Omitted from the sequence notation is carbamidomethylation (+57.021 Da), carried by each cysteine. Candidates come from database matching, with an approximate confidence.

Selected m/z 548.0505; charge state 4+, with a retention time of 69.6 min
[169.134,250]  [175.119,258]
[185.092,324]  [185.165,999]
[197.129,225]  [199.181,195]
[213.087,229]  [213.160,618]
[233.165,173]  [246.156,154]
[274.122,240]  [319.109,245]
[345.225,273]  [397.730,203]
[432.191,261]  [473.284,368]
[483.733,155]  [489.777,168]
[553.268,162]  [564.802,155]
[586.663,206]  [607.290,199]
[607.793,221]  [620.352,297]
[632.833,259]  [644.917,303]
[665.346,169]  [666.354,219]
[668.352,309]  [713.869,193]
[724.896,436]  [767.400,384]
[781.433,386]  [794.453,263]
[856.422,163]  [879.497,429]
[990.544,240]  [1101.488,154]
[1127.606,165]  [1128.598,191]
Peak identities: 175.119 -> y1, 246.156 -> y2, 345.225 -> y3, 473.284 -> y4, 620.352 -> y5, 990.544 -> y8, 1127.606 -> y9, 632.833 -> y10++, 668.352 -> y11++, 724.896 -> y12++, 781.433 -> y13++, 879.497 -> y15++, 586.663 -> y15+++, 274.122 -> b2, 432.191 -> b4, 319.109 -> internal-CAS
Ranked matches:
#1 LCASPVLLAHHEQLFQVAR 99%
Modifications: only the fixed ones
Elemental formula: C98H157N29O26S
Monoisotopic mass: 2188.1575 Da
Mass error: +7.0 ppm
Backbone bonds with an ion: 13 of 18
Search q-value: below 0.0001
Protein's organism: Mus musculus
Observed mass: 2188.173 Da
Stretches of unproven order: L1-C2, A3-S4, P5-V6, E12-L14

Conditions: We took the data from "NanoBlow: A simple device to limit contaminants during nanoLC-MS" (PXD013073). Taxon: Mus musculus. Conditions of this sample: material: brain tryptic digest; dose: 100 ng peptide injected. Proteins were digested with trypsin. How were the spectra acquired? On Q Exactive, using HCD.